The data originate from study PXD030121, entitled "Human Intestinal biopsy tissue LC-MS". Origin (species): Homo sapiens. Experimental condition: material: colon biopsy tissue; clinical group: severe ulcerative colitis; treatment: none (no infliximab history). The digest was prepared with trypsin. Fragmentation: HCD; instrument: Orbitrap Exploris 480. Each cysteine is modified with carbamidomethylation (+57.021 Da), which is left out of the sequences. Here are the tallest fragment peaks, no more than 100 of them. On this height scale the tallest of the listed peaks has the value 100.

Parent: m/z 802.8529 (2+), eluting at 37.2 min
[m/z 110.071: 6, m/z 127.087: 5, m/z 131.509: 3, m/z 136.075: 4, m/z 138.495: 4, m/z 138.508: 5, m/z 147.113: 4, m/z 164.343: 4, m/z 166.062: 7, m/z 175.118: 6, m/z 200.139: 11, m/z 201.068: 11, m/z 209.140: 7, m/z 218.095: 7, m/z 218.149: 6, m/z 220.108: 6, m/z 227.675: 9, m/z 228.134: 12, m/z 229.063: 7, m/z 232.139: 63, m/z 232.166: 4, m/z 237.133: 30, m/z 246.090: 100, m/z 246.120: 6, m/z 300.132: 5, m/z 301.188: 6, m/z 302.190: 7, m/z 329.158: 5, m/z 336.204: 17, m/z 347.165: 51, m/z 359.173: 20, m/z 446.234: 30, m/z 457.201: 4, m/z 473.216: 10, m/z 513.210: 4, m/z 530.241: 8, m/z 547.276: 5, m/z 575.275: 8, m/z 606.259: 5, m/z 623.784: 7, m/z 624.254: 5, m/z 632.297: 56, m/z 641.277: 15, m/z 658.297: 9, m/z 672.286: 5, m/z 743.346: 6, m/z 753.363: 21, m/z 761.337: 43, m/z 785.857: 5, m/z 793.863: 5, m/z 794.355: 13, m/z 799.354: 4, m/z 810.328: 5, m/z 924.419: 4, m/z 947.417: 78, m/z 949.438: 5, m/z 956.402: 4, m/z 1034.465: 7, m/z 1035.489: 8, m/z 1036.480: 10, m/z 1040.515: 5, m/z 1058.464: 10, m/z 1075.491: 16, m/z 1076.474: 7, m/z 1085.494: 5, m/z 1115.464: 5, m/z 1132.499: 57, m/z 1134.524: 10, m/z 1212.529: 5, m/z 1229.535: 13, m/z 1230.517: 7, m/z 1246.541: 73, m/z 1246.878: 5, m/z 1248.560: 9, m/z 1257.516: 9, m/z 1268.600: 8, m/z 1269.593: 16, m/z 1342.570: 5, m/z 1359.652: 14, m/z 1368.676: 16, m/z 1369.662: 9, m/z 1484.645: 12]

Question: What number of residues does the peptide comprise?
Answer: The peptide has 14 residues.

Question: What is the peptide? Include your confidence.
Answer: MNINGQWEGEVN(deam)GR (99%)

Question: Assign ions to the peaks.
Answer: 246.090 b2; 947.417 y8; 1246.541 y11; 232.139 y2; 1132.499 y10; 632.297 y6; 347.165 y3; 761.337 y7; 446.234 y4; 359.173 b3; 228.134 int NI; 200.139 int NI-CO; 473.216 b4; 658.297 b6; 530.241 b5; 575.275 y5; 229.063 b2-NH3; 218.095 a2; 175.118 y1; 300.132 int NGQ; 329.158 y3-H2O; 1115.464 y10-NH3; 513.210 b5-NH3

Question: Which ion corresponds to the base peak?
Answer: mz=246.090; ion=b2; description=the first 2 residues (MN), charge 1+

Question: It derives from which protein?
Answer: Crk-like protein (CRKL, P46109), residues 269 to 282.

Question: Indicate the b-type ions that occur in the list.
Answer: b2, b3, b4, b5 and b6.

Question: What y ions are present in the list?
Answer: y1, y2, y3, y4, y5, y6, y7, y8, y10 and y11.